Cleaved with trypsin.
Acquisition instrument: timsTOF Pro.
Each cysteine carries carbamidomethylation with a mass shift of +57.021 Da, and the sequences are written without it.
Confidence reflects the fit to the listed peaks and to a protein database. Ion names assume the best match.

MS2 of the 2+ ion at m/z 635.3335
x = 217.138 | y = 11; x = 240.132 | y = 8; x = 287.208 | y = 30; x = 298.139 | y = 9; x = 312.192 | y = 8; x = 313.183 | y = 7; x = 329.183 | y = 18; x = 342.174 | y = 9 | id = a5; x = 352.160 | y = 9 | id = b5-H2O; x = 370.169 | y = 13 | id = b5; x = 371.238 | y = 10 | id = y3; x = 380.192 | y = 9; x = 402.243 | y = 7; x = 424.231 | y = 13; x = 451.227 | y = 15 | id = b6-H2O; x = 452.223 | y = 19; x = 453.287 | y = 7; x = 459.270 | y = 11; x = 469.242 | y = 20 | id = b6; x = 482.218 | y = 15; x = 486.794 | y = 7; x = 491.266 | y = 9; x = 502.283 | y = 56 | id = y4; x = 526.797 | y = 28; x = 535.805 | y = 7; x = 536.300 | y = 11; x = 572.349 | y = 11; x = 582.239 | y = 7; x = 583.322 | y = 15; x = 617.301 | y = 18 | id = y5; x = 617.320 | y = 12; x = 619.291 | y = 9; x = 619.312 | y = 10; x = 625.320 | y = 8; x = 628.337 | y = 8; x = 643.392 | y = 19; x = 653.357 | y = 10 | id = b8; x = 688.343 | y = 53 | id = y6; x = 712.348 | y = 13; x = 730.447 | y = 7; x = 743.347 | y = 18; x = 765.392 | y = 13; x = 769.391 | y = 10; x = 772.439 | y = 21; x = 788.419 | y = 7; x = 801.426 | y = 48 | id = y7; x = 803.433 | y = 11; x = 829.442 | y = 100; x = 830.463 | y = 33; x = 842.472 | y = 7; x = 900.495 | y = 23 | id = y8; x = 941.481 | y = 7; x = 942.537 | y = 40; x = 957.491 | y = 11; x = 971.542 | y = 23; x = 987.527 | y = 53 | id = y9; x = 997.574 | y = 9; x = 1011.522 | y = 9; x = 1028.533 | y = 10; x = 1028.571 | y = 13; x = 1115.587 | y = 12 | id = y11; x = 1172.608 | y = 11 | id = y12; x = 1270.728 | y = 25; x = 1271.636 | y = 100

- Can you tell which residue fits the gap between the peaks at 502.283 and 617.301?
  That is a gap of 115.018, so it matches aspartate (D) (residue mass 115.027).

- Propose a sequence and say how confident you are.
  PGGASVLADMPVR
Probability correct: 0.99

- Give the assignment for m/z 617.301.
  The peak at m/z 617.301 is assigned to y5, which represents the last 5 residues (DMPVR), charge 1+.